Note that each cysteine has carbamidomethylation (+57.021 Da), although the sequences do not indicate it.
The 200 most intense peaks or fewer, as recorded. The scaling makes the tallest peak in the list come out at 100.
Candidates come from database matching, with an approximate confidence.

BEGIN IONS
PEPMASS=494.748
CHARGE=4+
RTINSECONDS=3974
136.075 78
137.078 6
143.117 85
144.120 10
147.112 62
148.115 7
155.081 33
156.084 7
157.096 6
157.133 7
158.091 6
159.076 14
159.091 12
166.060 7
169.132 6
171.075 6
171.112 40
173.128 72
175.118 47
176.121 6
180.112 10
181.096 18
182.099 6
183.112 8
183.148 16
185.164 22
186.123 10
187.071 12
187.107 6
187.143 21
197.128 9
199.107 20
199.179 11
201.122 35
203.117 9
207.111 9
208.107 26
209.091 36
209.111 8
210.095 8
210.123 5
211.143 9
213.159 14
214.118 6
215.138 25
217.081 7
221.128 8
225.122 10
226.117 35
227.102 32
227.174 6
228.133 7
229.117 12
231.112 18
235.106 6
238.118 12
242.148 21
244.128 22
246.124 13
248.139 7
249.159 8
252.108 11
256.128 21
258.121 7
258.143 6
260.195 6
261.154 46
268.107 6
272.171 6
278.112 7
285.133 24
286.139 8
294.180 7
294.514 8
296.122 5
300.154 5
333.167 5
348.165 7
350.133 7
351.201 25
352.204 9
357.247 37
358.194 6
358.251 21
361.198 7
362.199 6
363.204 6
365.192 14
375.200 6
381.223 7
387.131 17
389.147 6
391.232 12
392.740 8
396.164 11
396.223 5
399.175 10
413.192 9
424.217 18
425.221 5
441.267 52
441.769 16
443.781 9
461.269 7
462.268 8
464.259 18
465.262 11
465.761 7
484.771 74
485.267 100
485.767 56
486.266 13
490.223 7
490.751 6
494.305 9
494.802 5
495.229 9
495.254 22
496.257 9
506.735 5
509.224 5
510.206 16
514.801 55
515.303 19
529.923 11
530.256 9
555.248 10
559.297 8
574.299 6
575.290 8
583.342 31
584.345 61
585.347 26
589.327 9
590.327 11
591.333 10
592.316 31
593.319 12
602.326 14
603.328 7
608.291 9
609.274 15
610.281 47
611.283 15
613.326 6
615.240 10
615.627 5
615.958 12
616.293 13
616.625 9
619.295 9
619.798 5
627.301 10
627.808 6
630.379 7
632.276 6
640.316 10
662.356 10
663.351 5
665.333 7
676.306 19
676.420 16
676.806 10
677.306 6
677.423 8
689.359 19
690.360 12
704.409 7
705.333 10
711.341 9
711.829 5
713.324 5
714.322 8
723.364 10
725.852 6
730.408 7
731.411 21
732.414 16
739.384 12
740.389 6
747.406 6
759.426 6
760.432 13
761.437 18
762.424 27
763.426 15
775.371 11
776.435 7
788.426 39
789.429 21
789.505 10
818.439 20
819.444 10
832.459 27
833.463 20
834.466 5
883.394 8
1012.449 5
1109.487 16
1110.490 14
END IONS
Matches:
* IQFHNVKPECLDAYNK [almost certain]
Elemental formula: C88H134N24O26S; Intensity explained: 16%; Bonds covered: 12 of 15; Protein match: Nipsnap homolog 2 (NIPSNAP2, A0A671WWA7); Protein positions: 79-94; Organism: Sparus aurata; Precursor neutral mass: 1974.963 Da
Fragment assignments:
136.075 → imm(Y)
147.112 → y1
610.281 → y5
261.154 → y2
244.128 → y2-NH3
242.148 → b2
424.217 → y3
1109.487 → y9
611.283 → y5+i
1110.490 → y9+i
365.192 → b9^3
739.384 → b6
529.923 → y13^3
723.364 → y6
225.122 → b2-NH3
627.301 → b10^2
555.248 → y9^2
640.316 → b5
530.256 → y13^3+i
619.295 → y10^2
883.394 → y7
148.115 → y1+i
137.078 → imm(Y)+i
740.389 → b6+i
627.808 → b10^2+i
725.852 → y12^2
425.221 → y3+i
619.798 → y10^2+i

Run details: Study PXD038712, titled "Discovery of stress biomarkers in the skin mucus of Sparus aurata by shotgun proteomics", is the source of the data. Sampled organism(s): Sparus aurata. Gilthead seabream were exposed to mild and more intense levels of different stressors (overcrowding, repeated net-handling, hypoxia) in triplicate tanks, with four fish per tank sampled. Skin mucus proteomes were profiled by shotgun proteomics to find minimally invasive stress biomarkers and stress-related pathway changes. Conditions of this sample: material: skin mucus; treatment: hypoxia. Proteolysis was carried out with trypsin. Instrument used: Q Exactive.